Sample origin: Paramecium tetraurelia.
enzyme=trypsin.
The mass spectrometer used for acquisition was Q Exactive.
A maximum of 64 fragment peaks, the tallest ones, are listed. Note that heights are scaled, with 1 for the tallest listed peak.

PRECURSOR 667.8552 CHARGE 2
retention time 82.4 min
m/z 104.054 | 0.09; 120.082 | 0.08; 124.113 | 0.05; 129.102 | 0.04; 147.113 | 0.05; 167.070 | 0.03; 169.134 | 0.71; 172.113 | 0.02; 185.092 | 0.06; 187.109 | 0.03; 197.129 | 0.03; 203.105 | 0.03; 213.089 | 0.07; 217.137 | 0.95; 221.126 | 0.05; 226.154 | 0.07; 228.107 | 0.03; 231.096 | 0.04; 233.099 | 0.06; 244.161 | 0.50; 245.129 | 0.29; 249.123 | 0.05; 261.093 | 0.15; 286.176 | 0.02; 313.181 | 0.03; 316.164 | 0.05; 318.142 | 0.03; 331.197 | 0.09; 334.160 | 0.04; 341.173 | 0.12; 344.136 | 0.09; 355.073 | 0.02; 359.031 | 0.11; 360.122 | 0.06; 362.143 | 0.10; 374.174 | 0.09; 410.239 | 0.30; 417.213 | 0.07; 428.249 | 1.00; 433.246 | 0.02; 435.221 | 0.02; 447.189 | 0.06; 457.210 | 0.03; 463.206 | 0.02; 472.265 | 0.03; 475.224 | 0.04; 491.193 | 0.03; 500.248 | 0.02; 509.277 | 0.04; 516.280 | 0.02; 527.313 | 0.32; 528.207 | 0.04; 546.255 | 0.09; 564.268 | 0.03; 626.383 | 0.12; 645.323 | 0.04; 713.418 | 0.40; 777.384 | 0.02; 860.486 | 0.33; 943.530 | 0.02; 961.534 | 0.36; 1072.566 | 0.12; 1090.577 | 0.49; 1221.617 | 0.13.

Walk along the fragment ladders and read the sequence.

Precursor m/z = 667.8552, charge = 2+, neutral mass = 1333.696 Da.

Stepping through the y ions from the C-terminus, beginning from water plus a proton (19.018):
y1 147.113: +128.095 = K
y3 331.197: +184.084 = a gap (could be P + S, in either order)
y4 428.249: +97.052 = P
y5 527.313: +99.064 = V
y6 626.383: +99.070 = V
y7 713.418: +87.035 = S
y8 860.486: +147.068 = F
y9 961.534: +101.048 = T
y10 1090.577: +129.043 = E
y11 1221.617: +131.040 = M
Remainder from the last y ion to MH+: 113.09 = L/I

The b series is read from the N-terminus and starts from a proton (1.007):
b2 245.129: +244.122 = a gap (could be F + P, or L/I + M, in either order)
b3 374.174: +129.045 = E
b4 475.224: +101.050 = T

From these steps alone: LMETFSVVP[gap 184.084]K. Each L may be isoleucine.

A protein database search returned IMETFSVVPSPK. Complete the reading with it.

Gap 184.084 -> SP (184.085)
Its calculated mass is 1333.695 Da, and the precursor gives 1333.696.

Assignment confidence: 0.99
Peak assignments: y1 = 147.113, y3 = 331.197, y4 = 428.249, y5 = 527.313, y6 = 626.383, y7 = 713.418, y8 = 860.486, y9 = 961.534, y10 = 1090.577, y11 = 1221.617, b2 = 245.129, b3 = 374.174, b4 = 475.224, y1-H2O = 129.102, y2-H2O = 226.154, y4-H2O = 410.239, y9-H2O = 943.530, y9-H2O(2+) = 472.265, y10-H2O = 1072.566, b4-H2O = 457.210, a2 = 217.137, int VP-CO = 169.134, int PS = 185.092, int SV = 187.109, int VP = 197.129, int TF-CO = 221.126, int ET = 231.096, int TF = 249.123, int SVV = 286.176, int FSVV = 433.246, int TFSV = 435.221, M immonium = 104.054, F immonium = 120.082